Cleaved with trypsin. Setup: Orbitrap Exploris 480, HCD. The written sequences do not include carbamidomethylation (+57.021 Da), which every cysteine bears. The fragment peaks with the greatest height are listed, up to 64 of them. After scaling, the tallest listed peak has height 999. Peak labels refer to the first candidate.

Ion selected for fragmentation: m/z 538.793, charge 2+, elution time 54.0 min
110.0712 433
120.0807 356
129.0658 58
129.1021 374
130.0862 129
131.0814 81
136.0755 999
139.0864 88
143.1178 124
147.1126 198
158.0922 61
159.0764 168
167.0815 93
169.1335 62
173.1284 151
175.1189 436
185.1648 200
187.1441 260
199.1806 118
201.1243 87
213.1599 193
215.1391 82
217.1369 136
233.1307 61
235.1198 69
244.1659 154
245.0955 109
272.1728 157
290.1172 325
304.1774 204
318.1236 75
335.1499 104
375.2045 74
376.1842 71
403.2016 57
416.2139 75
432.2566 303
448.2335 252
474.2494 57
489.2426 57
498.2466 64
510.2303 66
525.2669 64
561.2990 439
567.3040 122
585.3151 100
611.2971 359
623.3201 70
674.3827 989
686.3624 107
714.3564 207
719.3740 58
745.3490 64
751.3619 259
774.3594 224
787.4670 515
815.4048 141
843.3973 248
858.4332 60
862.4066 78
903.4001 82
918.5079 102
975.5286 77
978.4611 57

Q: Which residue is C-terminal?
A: Arginine (R)

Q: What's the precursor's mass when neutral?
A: M = (m/z − 1.00728) × 2 = 1075.571 Da.

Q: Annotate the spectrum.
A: 674.38 is y6, 787.47 is y7, 561.30 is y5, 175.12 is y1, 290.12 is b3, 432.26 is y4, 159.08 is b2, 918.51 is y8, 131.08 is a2, 975.53 is y9, 375.20 is a4, 158.09 is y1-17, 403.20 is b4

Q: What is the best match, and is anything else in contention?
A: TGMILEGTVR - 99%
Likely co-fragmented peptide: RFPPSEEYYLCR (3+), giving 304.18 is b2, 335.15 is y2, 448.23 is y3, 585.32 is b5, 611.30 is y4, 714.36 is b6, 774.36 is y5, 843.40 is b7, 903.40 is y6